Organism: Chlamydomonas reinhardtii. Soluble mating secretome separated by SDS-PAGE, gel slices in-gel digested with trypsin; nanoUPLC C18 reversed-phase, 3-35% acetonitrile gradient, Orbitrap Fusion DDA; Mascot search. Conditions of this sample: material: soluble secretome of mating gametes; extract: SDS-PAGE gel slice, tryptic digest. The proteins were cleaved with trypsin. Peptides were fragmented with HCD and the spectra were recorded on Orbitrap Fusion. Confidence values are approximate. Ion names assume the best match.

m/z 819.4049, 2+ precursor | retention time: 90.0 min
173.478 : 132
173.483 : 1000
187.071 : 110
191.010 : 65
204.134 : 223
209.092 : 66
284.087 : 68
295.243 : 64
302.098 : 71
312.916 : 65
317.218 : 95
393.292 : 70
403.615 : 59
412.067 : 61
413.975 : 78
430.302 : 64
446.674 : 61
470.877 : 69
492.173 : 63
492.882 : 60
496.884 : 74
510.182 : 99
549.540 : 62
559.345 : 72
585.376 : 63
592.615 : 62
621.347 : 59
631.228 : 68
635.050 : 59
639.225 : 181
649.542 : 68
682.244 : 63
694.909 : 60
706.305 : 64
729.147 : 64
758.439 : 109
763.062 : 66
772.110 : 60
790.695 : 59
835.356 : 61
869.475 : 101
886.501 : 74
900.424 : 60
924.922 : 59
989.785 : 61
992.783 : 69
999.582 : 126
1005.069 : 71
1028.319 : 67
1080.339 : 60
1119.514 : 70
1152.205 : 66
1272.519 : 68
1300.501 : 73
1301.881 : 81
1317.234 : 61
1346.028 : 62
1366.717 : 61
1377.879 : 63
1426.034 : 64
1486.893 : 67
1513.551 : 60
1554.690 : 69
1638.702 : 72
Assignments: {"204.134": "y2 +GK", "317.218": "y3 +L", "430.302": "y4 +I", "559.345": "y5 +E", "758.439": "y7 +QA", "886.501": "y8 +Q", "999.582": "y9 +L", "209.092": "b2 +(pyro)-QP", "510.182": "b5 +GED", "639.225": "b6 +E", "869.475": "y8-NH3", "492.173": "b5-H2O", "284.087": "int GED-H2O", "302.098": "int GED"}
Leading candidate: (pyro)-QPGEDELQQAEILGK, probability 99%
Mods: cyclisation to pyroglutamate on the N-terminus | Molecular formula: C70H112N18O27 | Precursor error: +0.5 ppm | Share of listed intensity explained: 25% | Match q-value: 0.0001 | Precursor neutral mass: 1636.795 Da | Residues the ladder does not order: Q1-P2, G3-D5, Q9-A10, G14-K15